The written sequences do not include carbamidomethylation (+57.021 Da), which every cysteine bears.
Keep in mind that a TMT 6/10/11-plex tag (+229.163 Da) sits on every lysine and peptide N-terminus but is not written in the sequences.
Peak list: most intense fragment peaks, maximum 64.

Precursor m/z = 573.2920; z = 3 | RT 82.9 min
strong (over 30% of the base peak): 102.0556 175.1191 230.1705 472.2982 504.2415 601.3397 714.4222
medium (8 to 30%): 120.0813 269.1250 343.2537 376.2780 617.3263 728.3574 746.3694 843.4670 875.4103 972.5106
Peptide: IEELEEELEAER (low, 50%); or IEELEEEIEAER (low, 50%)
Neutral mass: 1716.854 Da
Fragment assignments, taking the likeliest candidate:
175.1191: y1
504.2415: y4
617.3263: y5
746.3694: y6
875.4103: y7
343.2537: b1
472.2982: b2
601.3397: b3
714.4222: b4
843.4670: b5
972.5106: b6
728.3574: y6-H2O
102.0556: Imm-E
230.1705: cleaved tag

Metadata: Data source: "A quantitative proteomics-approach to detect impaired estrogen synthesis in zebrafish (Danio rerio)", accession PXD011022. The sample originates from Danio rerio. Recorded for this sample: material: liver; time: 21 days exposure. Protein digestion was performed with trypsin. Recorded on Q Exactive.